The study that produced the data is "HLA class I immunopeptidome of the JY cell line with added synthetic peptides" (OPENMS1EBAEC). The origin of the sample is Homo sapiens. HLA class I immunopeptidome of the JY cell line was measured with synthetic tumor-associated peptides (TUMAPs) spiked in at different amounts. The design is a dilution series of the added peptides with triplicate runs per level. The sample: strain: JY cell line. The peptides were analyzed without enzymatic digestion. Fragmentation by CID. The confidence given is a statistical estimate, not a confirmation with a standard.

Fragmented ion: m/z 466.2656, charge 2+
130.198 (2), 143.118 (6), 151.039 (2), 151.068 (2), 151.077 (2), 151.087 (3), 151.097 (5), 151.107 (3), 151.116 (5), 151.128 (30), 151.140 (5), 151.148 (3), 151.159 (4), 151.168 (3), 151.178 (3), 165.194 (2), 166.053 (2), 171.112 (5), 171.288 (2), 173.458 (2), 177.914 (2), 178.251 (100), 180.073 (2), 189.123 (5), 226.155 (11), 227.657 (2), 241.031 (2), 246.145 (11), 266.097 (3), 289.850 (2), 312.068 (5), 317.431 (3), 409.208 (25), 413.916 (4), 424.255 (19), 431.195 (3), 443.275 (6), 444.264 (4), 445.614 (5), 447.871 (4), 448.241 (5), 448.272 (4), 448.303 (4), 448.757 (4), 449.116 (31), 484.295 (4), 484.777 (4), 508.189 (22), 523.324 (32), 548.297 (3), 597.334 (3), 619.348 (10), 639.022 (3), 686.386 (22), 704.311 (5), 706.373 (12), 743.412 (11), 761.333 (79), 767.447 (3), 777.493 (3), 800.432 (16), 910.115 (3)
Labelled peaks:
189.123: y2 +GL
246.145: y3 +G
409.208: y4 +Y
619.348: y6 +PI
706.373: y7 +S
226.155: b2 +KP
523.324: b5 +SPI
686.386: b6 +Y
743.412: b7 +G
800.432: b8 +G
171.112: y2-H2O
Suggested sequence: KPSPIYGGL - high
PTMs: none; Molecular formula: C44H70N10O12; Bond coverage: 6 of 8; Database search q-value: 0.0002; Source protein: NADH-ubiquinone oxidoreductase chain 6 (MT-ND6, P03923); Order taken from the database: K1-P2, P4-I5